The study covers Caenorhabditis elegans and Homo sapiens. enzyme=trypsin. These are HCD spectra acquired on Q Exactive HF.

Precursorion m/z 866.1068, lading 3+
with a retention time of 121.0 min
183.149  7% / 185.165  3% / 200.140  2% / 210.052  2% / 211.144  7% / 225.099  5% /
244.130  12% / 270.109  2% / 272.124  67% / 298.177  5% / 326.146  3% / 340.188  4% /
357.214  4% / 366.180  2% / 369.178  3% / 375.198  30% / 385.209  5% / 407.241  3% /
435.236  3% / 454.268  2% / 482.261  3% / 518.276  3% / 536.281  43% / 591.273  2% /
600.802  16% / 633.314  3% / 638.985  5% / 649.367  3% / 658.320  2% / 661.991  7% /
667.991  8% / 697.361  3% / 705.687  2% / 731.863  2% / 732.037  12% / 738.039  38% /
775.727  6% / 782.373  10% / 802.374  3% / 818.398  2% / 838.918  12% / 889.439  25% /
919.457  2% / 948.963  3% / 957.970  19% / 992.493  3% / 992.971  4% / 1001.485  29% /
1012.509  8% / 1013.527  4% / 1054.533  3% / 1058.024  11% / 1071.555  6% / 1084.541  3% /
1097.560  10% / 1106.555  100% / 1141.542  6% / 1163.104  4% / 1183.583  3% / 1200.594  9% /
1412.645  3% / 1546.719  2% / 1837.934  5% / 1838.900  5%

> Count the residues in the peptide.
It has 23 residues.

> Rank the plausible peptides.
GDVLPLSHTITFDEPRQVTDAER
Est. probability: 0.99

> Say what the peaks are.
mz,ion
183.149,internal LP-28
211.144,internal LP
225.099,internal SH
244.130,a3
272.124,b3
298.177,internal PLS
326.146,internal SHT
357.214,a4
375.198,y3
385.209,b4
435.236,internal PLSH
454.268,a5
482.261,b5
536.281,y9^2
591.273,y5
600.802,y10^2
649.367,internal PLSHTI
658.320,y11^2
697.361,internal PRQVTD
782.373,y13^2
818.398,y7
838.918,y14^2
889.439,y15^2
948.963,y16-18^2
957.970,y16^2
992.971,y17-17^2
1001.485,y17^2
1054.533,y9-17
1058.024,y18^2
1071.555,y9
1106.555,y19^2
1163.104,y20^2
1200.594,y10
1546.719,y13-17

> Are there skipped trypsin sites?
Cleavage did not occur after R16; the total is 1.

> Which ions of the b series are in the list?
b3, b4 and b5.